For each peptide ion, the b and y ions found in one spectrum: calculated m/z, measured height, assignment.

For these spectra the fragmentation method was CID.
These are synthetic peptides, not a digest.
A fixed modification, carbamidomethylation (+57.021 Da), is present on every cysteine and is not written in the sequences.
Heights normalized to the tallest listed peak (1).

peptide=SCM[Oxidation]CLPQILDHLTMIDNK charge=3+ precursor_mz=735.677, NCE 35
245.137 ... 0.006 "y4++"
248.070 ... 0.095 "b2"
261.156 ... 0.129 "y2"
361.181 ... 0.018 "y6++"
376.183 ... 0.058 "y3"
395.105 ... 0.030 "b3"
486.253 ... 0.062 "y8++"
489.267 ... 0.036 "y4"
555.136 ... 0.052 "b4"
600.308 ... 0.094 "y10++"
620.307 ... 0.062 "y5"
656.850 ... 0.058 "y11++"
668.220 ... 0.131 "b5"
686.296 ... 0.071 "b11++"
720.879 ... 0.067 "y12++"
721.355 ... 0.164 "y6"
742.838 ... 0.017 "b12++"
765.273 ... 0.023 "b6"
769.406 ... 0.824 "y13++"
793.362 ... 0.029 "b13++"
825.948 ... 0.260 "y14++"
834.439 ... 0.072 "y7"
893.331 ... 0.051 "b7"
905.963 ... 0.585 "y15++"
915.424 ... 0.070 "b15++"
971.498 ... 0.086 "y8"
972.938 ... 0.173 "b16++"
979.481 ... 1.000 "y16++"
1006.415 ... 0.072 "b8"
1059.496 ... 0.019 "y17++"
1086.525 ... 0.042 "y9"
1119.500 ... 0.017 "b9"
1199.609 ... 0.026 "y10"
1234.526 ... 0.009 "b10"
1312.693 ... 0.011 "y11"
1371.585 ... 0.001 "b11"
1440.752 ... 0.003 "y12"
1484.669 ... 0.002 "b12"
1537.804 ... 0.013 "y13"
1585.717 ... 0.001 "b13"
1716.758 ... 0.001 "b14"

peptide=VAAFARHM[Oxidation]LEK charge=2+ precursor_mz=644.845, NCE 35
242.150 ... 0.069 "b3"
276.155 ... 0.136 "y2"
337.171 ... 0.016 "y5++"
377.211 ... 0.034 "b7++"
389.218 ... 0.152 "b4"
389.239 ... 0.152 "y3"
415.221 ... 0.038 "y6++"
450.729 ... 0.207 "b8++"
450.740 ... 0.207 "y7++"
460.255 ... 0.056 "b5"
507.271 ... 0.249 "b9++"
524.274 ... 0.133 "y8++"
536.275 ... 0.124 "y4"
559.792 ... 0.377 "y9++"
571.792 ... 1.000 "b10++"
595.311 ... 0.258 "y10++"
616.357 ... 0.257 "b6"
673.334 ... 0.098 "y5"
753.415 ... 0.153 "b7"
829.435 ... 0.107 "y6"
900.451 ... 0.313 "b8"
900.472 ... 0.313 "y7"
1013.535 ... 0.269 "b9"
1047.540 ... 0.049 "y8"
1118.578 ... 0.045 "y9"
1142.578 ... 0.218 "b10"
1189.615 ... 0.010 "y10"

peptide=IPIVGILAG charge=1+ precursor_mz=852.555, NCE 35
260.160 ... 0.002 "y3"
324.228 ... 0.014 "b3"
373.245 ... 0.003 "y4"
423.297 ... 0.077 "b4"
430.266 ... 0.003 "y5"
480.318 ... 0.321 "b5"
529.334 ... 0.083 "y6"
593.402 ... 0.912 "b6"
642.419 ... 0.010 "y7"
706.486 ... 0.614 "b7"
739.471 ... 0.042 "y8"
777.523 ... 1.000 "b8"

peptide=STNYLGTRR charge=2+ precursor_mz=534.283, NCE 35
175.119 ... 0.800 "y1"
189.087 ... 0.140 "b2"
245.148 ... 0.036 "y4++"
301.690 ... 0.162 "y5++"
303.130 ... 0.377 "b3"
331.220 ... 0.059 "y2"
383.222 ... 0.475 "y6++"
432.268 ... 0.223 "y3"
440.243 ... 0.585 "y7++"
447.227 ... 0.228 "b8++"
466.193 ... 0.580 "b4"
489.289 ... 0.752 "y4"
490.767 ... 0.292 "y8++"
579.277 ... 0.118 "b5"
602.373 ... 0.392 "y5"
636.299 ... 0.023 "b6"
737.346 ... 0.025 "b7"
765.437 ... 0.103 "y6"
879.480 ... 0.059 "y7"
893.448 ... 1.000 "b8"
980.527 ... 0.002 "y8"

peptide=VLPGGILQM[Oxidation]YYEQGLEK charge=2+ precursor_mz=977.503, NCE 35
276.155 ... 0.001 "y2"
310.213 ... 0.001 "b3"
367.234 ... 0.002 "b4"
389.239 ... 0.001 "y3"
424.255 ... 0.002 "b5"
446.261 ... 0.012 "y4"
515.248 ... 0.001 "y8++"
537.340 ... 0.013 "b6"
574.320 ... 0.018 "y5"
650.424 ... 0.012 "b7"
703.362 ... 0.018 "y6"
709.337 ... 0.001 "y11++"
778.482 ... 0.015 "b8"
794.390 ... 0.006 "y13++"
866.425 ... 0.017 "y7"
871.427 ... 1.000 "y15++"
925.518 ... 0.025 "b9"
927.969 ... 0.013 "y16++"
1029.489 ... 0.022 "y8"
1088.581 ... 0.010 "b10"
1176.524 ... 0.021 "y9"
1251.644 ... 0.012 "b11"
1304.583 ... 0.027 "y10"
1380.687 ... 0.015 "b12"
1417.667 ... 0.039 "y11"
1508.745 ... 0.012 "b13"
1530.751 ... 0.008 "y12"
1565.767 ... 0.004 "b14"
1587.772 ... 0.004 "y13"
1644.794 ... 0.005 "y14"
1678.851 ... 0.009 "b15"
1741.847 ... 0.012 "y15"
1807.894 ... 0.007 "b16"